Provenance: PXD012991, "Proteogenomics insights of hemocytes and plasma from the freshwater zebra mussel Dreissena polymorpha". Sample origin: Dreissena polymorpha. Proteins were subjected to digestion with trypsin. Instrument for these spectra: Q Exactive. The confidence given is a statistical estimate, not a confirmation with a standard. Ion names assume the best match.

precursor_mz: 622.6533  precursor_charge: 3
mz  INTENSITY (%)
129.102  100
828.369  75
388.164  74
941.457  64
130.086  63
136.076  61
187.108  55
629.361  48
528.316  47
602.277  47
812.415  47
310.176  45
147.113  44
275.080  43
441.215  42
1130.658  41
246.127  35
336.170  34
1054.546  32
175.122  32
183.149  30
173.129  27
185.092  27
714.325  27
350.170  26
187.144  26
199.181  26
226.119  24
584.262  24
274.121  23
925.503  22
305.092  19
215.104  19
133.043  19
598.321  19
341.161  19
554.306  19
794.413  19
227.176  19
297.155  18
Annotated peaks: 129.102 = y_1-H2O+, 130.086 = y_1-NH3+, 133.043 = imm C(cam), 136.076 = imm Y, 147.113 = y_1+, 185.092 = int(SP), 187.108 = a_2+, 199.181 = int(IL-CO), 215.104 = b_2+, 227.176 = int(IL), 246.127 = int(C[+57.0215]L-CO), 274.121 = int(C[+57.0215]L), 275.080 = int(NC[+57.0215]), 310.176 = y_2+, 341.161 = b_7-H2O++, 350.170 = b_7++, 388.164 = int(LNC[+57.0215]), 441.215 = y_3+, 554.306 = y_4+, 584.262 = b_6-H2O+, 602.277 = b_6+, 714.325 = y_5+, 794.413 = b_8-H2O+, 812.415 = b_8+, 828.369 = y_6+, 925.503 = b_9+, 941.457 = y_7+, 1054.546 = y_8+
Putative peptide: VDKDGSPILLNC[+57.0215]LMYK, confident, 99%
Precursor error: -2.5 ppm | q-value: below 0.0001 | Measured neutral mass: 1864.938 Da